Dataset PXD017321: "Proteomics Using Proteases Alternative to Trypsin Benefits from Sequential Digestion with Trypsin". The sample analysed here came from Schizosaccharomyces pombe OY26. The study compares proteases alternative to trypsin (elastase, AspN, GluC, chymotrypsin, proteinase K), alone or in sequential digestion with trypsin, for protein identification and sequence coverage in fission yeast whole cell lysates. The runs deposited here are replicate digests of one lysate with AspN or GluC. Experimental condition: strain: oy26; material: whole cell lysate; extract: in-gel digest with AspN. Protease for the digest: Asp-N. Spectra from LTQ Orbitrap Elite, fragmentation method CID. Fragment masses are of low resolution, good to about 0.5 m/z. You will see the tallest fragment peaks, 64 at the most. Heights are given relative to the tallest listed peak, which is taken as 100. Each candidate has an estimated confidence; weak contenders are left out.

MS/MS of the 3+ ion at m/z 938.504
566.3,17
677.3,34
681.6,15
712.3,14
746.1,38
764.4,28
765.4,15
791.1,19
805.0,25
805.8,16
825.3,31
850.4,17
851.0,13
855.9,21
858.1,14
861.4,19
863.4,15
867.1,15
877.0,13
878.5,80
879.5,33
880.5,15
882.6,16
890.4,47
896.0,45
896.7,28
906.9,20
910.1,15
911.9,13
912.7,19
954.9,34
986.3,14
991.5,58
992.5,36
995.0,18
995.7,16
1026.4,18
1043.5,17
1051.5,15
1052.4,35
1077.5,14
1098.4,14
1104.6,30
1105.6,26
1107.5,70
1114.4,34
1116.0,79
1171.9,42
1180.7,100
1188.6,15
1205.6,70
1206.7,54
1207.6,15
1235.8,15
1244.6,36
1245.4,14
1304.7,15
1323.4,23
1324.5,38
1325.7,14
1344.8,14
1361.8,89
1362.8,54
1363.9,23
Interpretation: PAGTKEQIEC[+57.0215]PLKGVTLLNSPRYNK, 0.99
Modifications: carbamidomethylation on C10 | Chemical formula: C123H205N35O38S | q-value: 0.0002 | Organism: Schizosaccharomyces pombe | Stretches of unproven order: P1-A2, G3-T4, K5-E6, E9-C10, P11-K13, P21-K25
Peak labels:
b6-18: 566.3
y5: 677.3
y12^2: 681.6
b7: 712.3
y6: 764.4
y6 13C: 765.4
b15^2: 805.0
b8: 825.3
y15^2: 850.4
b16^2: 855.9
y7-17: 861.4
y7: 878.5
y7 13C: 879.5
b17^2: 911.9
y8: 991.5
y8 13C: 992.5
y17^2: 995.0
y18^2: 1051.5
y9: 1104.6
y9 13C: 1105.6
b10: 1114.4
y19^2: 1116.0
y10-17: 1188.6
y10: 1205.6
y10 13C: 1206.7
y21^2: 1244.6
y11: 1304.7
y23^2: 1323.4
y12: 1361.8
y12 13C: 1362.8